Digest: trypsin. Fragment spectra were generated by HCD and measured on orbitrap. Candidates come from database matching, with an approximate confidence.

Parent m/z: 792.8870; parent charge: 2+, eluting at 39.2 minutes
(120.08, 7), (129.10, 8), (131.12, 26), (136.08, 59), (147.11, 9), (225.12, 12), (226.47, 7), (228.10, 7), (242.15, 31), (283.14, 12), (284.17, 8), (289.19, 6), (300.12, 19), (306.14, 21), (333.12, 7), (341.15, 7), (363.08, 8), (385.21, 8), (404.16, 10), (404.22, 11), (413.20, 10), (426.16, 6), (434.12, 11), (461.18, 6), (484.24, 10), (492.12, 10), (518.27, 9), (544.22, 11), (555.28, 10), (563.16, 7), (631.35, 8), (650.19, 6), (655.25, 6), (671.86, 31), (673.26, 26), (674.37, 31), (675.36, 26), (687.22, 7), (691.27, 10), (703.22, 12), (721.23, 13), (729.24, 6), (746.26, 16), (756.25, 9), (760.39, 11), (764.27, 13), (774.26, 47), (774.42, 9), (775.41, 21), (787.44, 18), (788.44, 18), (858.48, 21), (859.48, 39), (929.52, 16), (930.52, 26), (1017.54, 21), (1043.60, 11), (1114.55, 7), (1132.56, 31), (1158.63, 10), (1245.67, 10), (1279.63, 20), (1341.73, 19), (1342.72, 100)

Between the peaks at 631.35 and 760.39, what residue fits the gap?
Taking the difference yields 129.04, in agreement with glutamate (E), residue mass 129.04.

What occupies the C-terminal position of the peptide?
Lysine (K).

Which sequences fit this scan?
AAYFDGTVEAYLHK - very high

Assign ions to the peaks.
{"immonium F": 120.08, "y(1)-H2O": 129.10, "immonium Y": 136.08, "y(1)": 147.11, "y(2)": 284.17, "b(3)": 306.14, "YFD internal": 426.16, "y(5)": 631.35, "y(6)": 760.39, "y(7)": 859.48, "y(9)": 1017.54, "y(10)-H2O": 1114.55, "y(10)": 1132.56, "y(11)": 1279.63}
Probably co-isolated: LQPSDLAALGVTNQR (2+, m/z 791.93): b(2) 242.15, y(4) 518.27, y(7) 787.44, y(8) 858.48, y(9) 929.52